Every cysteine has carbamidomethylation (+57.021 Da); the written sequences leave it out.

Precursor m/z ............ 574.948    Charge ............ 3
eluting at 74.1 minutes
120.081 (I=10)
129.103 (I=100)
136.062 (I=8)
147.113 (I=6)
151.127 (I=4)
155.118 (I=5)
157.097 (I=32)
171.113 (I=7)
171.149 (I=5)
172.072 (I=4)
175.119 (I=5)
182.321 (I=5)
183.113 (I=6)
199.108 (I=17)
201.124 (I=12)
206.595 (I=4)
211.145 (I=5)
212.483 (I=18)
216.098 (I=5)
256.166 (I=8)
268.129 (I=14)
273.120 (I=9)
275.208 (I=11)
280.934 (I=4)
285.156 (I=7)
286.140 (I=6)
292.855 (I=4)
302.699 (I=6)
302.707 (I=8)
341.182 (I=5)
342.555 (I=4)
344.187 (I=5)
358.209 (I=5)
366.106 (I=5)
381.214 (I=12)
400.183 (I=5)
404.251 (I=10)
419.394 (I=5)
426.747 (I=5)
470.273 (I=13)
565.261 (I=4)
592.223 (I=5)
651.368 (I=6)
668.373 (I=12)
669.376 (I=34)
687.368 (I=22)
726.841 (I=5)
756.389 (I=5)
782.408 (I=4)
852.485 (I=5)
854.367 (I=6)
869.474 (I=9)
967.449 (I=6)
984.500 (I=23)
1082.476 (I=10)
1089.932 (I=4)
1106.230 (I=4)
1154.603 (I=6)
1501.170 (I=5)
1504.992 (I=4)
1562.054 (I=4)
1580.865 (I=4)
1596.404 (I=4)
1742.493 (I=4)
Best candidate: GVVTNGLDLS(ph)PADEKK
Reliability: 0.99
PTMs: phosphorylation on S10; Backbone bonds with an ion: 9 of 15; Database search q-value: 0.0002; Protein: Neurofilament medium polypeptide (NEFM, P07197); Residues: 828-843; Protein's organism: Homo sapiens; Measured neutral mass: 1721.822 Da; Order taken from the database: G1-V2, T4-L7, P11-D13
Fragment matches: 129.103 a2, 147.113 y1, 157.097 b2, 171.113 int GL, 172.072 int NG, 183.113 int VT-H2O, 201.124 int VT, 216.098 int TN, 256.166 b3, 273.120 int TNG, 275.208 y2, 285.156 int NGL, 286.140 int GLD, 344.187 y6^2, 400.183 int NGLD, 404.251 y3, 687.368 y6, 756.389 b8, 854.367 y7, 869.474 b9, 967.449 y8, 984.500 y9-H3PO4, 1082.476 y9, 1154.603 y11-H3PO4

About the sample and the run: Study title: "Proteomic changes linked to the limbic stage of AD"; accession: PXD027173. The origin of the sample is Homo sapiens. Experimental condition: material: brain tissue, CA1 field of hippocampus; clinical group: Alzheimer's disease (Braak stage III-IV); extract: Fe(III)-IMAC phosphopeptide enrichment. Digestion was done with trypsin. Instrument = Q Exactive HF; fragmentation = HCD.